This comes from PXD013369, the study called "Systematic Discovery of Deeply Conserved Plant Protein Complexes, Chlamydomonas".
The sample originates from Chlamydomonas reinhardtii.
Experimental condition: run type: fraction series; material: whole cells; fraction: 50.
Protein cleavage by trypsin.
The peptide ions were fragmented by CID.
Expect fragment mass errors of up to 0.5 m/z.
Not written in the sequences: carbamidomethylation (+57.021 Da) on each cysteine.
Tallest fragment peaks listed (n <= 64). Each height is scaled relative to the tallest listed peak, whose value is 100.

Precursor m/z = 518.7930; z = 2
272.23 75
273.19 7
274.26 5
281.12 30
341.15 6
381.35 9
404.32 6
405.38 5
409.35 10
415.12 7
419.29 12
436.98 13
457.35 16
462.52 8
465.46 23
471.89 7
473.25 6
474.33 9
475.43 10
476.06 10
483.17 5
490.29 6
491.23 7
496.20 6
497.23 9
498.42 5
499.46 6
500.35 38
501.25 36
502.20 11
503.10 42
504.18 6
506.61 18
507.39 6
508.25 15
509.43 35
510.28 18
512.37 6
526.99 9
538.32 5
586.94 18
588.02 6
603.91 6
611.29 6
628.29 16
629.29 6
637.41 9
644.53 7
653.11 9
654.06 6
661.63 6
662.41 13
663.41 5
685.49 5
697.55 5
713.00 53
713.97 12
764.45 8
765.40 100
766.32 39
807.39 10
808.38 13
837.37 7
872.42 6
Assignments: [(272.23, "y_2"), (474.33, "y_4"), (628.29, "y_6"), (409.35, "b_4"), (765.40, "b_8"), (611.29, "y_6-NH3"), (808.38, "y_8-H2O"), (381.35, "a_4"), (509.43, "precursor-H2O++"), (629.29, "y_6 iso1"), (766.32, "b_8 iso1")]
Peptide call: IPVVPGSDPR, 95%
Mods: none
Molecular formula: C46H77N13O14
Explained intensity: 34%
Bond coverage: 3 of 9
Source protein: asparaginase (CHLRE_13g576150v5, A0A2K3D049)
Location: 667-676
Protein's organism: Chlamydomonas reinhardtii
Precursor neutral mass: 1035.571 Da
Stretches of unproven order: I1-V4, P5-G6, S7-D8, P9-R10